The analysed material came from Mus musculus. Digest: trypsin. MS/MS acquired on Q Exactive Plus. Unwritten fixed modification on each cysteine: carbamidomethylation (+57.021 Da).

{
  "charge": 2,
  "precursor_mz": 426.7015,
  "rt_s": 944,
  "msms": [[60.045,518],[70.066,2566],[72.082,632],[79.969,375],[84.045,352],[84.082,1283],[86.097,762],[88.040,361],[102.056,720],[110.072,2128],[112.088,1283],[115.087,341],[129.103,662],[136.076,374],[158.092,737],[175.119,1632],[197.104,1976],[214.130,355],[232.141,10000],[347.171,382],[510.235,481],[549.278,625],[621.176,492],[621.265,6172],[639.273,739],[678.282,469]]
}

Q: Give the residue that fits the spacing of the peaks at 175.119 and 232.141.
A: The interval measures 57.022 and matches glycine (G), residue mass 57.021.

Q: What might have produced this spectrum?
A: GREYDGR
Probability correct: 0.99
Runners-up: none

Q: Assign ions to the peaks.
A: y2 (232.141), b5 (621.265), b2-NH3 (197.104), y1 (175.119), imm R-NH3 (112.088), y5 (639.273), y1-NH3 (158.092), imm E (102.056), y4 (510.235), b6 (678.282), y3 (347.171), imm Y (136.076), imm D (88.040), b2 (214.130), imm E-H2O (84.045)

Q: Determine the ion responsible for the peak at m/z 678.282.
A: The ion observed at m/z 678.282 is b6. It represents the first 6 residues (GREYDG), charge 1+.

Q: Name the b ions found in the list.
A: b2, b5 and b6.

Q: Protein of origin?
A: Solute carrier family 12 member 5 (Slc12a5, Q91V14), residues 60 to 66.

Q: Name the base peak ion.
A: The identity of the m/z 232.141 peak is y2: the last 2 residues (GR), charge 1+.